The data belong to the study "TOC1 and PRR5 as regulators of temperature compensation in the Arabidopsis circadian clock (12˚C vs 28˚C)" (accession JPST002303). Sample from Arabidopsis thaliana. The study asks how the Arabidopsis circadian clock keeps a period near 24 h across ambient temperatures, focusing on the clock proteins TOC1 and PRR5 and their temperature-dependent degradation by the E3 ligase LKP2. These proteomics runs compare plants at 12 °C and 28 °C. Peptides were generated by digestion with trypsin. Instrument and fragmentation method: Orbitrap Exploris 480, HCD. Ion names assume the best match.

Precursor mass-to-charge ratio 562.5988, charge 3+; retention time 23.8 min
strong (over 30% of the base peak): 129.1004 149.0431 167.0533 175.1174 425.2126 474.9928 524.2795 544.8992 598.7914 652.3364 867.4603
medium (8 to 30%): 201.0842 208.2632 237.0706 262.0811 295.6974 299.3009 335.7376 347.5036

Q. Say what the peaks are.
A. 652.3364 y5, 598.7914 y10^2, 867.4603 y7, 524.2795 y4, 425.2126 y3, 175.1174 y1, 262.0811 b2

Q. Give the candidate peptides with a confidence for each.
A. M[+15.9949]NEVAEESKQVSYR
Confidence in the match: very strong, 99%